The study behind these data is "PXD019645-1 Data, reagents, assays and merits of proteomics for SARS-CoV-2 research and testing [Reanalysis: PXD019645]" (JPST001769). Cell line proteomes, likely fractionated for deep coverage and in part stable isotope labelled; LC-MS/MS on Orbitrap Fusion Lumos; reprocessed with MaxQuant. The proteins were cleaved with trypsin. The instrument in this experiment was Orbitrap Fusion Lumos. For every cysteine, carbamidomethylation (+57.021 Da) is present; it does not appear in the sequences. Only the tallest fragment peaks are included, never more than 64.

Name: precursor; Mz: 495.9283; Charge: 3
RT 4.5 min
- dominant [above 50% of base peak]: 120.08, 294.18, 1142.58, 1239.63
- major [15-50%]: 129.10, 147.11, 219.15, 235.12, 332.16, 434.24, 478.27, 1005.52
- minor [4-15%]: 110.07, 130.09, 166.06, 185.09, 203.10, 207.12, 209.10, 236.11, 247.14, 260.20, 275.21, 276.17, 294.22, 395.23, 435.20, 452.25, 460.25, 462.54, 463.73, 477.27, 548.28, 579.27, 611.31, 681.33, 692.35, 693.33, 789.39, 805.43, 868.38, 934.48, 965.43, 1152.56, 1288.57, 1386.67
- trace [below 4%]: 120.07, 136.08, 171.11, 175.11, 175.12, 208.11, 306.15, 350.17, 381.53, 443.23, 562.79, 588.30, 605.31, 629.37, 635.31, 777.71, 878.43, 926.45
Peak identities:
147.11  y1
275.21  y2
477.27  y4
692.35  y6
805.43  y7
934.48  y8
1005.52  y9
1142.58  y10
381.53  y10^3
1239.63  y11
1386.67  y12
247.14  b2
681.33  b6
129.10  y1-H2O
130.09  y1-NH3
588.30  y5-NH3
562.79  y10-H2O^2
611.31  y11-H2O^2
332.16  b6-H2O^2
219.15  a2
207.12  internal-PH-CO
209.10  internal-HA
235.12  internal-PH
435.20  internal-PHAE
548.28  internal-PHAEI
635.31  internal-PHAEIS
110.07  imm. H
120.08  imm. F
Best candidate: VFPHAEISQSDKK - 99%
Modifications: none
Theoretical neutral mass: 1484.7623 Da
Mass error: +0.5 ppm
Cleavages seen: 10 of 12
Neutral mass: 1484.763 Da
Order taken from the database: S8-Q9, S10-D11